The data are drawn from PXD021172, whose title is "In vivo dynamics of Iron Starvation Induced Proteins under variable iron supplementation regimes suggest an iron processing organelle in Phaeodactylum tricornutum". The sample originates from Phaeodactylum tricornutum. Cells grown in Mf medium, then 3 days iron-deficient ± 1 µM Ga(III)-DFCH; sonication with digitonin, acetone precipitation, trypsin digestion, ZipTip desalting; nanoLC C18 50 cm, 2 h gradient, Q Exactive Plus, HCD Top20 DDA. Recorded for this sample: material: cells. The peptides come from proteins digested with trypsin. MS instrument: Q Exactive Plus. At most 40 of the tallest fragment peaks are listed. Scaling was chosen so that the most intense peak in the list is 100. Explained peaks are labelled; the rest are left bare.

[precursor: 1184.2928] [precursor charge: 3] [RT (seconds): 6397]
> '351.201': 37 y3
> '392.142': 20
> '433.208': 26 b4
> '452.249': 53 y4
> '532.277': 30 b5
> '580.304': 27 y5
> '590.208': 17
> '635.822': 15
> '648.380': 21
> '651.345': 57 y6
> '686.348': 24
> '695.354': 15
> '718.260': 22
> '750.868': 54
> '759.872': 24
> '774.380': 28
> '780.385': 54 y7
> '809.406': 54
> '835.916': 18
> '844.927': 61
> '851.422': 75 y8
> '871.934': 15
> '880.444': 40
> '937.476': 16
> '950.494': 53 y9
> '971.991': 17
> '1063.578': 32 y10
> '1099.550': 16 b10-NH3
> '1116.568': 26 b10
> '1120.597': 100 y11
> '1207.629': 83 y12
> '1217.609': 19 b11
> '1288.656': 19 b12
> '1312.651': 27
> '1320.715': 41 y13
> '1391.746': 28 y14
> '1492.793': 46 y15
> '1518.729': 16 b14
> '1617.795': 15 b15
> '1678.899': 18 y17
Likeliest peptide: VEFGVNTQQLTATEVAALSVTALSGLVAEAQTFGK (99%)
PTMs: none; Chemical formula: C157H256N40O53; Calculated monoisotopic mass: 3549.8566 Da; Precursor error: -0.0 ppm; Bond coverage: 21 of 34; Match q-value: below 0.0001; Source protein: Peptidase M41 domain-containing protein (PTTT1_LOCUS34997, A0A8J9X4H5); Protein positions: 102-136; Organism: Phaeodactylum tricornutum; Measured neutral mass: 3549.857 Da